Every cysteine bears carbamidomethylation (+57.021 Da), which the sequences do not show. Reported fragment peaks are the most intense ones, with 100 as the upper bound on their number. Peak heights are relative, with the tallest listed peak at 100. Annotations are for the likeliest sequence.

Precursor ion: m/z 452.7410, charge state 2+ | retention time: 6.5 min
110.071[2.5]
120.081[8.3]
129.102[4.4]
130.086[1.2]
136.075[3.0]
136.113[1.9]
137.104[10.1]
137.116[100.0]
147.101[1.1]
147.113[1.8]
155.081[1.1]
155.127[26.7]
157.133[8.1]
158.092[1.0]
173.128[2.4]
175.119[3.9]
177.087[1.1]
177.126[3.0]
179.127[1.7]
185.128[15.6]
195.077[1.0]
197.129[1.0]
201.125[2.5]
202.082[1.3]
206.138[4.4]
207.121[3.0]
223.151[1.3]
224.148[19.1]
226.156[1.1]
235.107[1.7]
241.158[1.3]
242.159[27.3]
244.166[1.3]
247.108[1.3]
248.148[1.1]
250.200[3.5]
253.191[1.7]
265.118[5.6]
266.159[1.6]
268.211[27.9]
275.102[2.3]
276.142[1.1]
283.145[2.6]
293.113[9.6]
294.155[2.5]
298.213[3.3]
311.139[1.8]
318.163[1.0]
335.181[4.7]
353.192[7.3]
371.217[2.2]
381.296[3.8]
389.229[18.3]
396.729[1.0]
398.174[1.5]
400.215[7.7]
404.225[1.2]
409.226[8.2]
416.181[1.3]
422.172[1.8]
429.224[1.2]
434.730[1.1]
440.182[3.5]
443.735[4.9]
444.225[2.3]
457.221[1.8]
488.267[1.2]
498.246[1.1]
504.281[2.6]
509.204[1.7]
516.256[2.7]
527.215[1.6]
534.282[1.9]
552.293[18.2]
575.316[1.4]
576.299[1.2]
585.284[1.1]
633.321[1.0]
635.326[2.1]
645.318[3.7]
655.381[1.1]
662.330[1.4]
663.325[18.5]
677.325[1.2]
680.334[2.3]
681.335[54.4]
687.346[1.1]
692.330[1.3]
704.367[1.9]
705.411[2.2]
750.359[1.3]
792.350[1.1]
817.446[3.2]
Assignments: [(155.13, "y1"), (242.16, "y2"), (389.23, "y3"), (552.29, "y4"), (681.34, "y5"), (817.45, "y6"), (409.23, "y6(2+)"), (224.15, "b2"), (353.19, "b3"), (516.26, "b4"), (663.33, "b5"), (750.36, "b6"), (137.12, "y1-H2O"), (371.22, "y3-H2O"), (534.28, "y4-H2O"), (206.14, "b2-H2O"), (207.12, "b2-NH3"), (335.18, "b3-H2O"), (498.25, "b4-H2O"), (645.32, "b5-H2O"), (635.33, "a5"), (443.74, "parent-H2O(2+)"), (444.23, "parent-NH3(2+)"), (235.11, "FS internal"), (248.15, "K[+8.0142]E-H2O internal"), (265.12, "EY-CO internal"), (266.16, "K[+8.0142]E internal"), (275.10, "EY-H2O internal"), (283.15, "YF-CO internal"), (293.11, "EY internal"), (311.14, "YF internal"), (398.17, "YFS internal"), (422.17, "EYF-H2O internal"), (429.22, "K[+8.0142]EY internal"), (440.18, "EYF internal"), (527.22, "EYFS internal"), (120.08, "immonium F"), (136.08, "immonium Y")]
Candidate: SK[+8.0142]EYFSK[+8.0142] [very high]
Modified residues: a heavy SILAC label on K2 and a heavy SILAC label on K7
Formula: C29[13C]12H61N5[15N]4O13
Monoisotopic mass: 903.4673 Da
Intensity explained: 71%
Bond coverage: 6 of 6
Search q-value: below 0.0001
Order taken from the database: none

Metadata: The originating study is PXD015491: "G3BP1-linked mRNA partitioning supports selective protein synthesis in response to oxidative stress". Sample species: Homo sapiens. Sample details: strain: PC-3; material: cells; extract: streptavidin pull-down of APEX-biotinylated proteins; silac mix: light empty-vector APEX control and heavy APEX-G3BP1. The digestion used trypsin. How were the spectra acquired? On Orbitrap Fusion Lumos, using HCD.